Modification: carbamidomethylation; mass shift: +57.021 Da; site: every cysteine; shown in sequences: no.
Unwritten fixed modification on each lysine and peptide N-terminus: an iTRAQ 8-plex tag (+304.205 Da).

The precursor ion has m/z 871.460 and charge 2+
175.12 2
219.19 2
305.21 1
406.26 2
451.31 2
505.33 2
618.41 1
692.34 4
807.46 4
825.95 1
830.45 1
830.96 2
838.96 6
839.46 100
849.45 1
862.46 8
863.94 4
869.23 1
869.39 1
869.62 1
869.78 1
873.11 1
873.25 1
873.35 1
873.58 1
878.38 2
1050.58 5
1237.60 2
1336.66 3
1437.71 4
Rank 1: TVLM[Oxidation]VADQM[Oxidation]LER
Probability correct: 90%
Modified residues: oxidation on M4 and oxidation on M9 | Elemental formula: C66[13C]7H128N19[15N]O24S2 | Matched intensity: 78% | Protein: Casein kinase I (PTTT1_LOCUS18465, A0A8J9X3Z2) | Residues: 70-81 | Order taken from the database: M4-D7, Q8-E11
Ion assignments:
- 839.46: precursor-CH4SO++
- 862.46: precursor-H2O++
- 1050.58: b7
- 692.34: y5
- 1336.66: y11
- 505.33: b2
- 406.26: b1
- 175.12: y1
- 1237.60: y10
- 305.21: tag ion
- 618.41: b3

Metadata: Sample species: Phaeodactylum tricornutum. The sample: material: cells. enzyme=trypsin. MS instrument: LTQ Orbitrap Velos.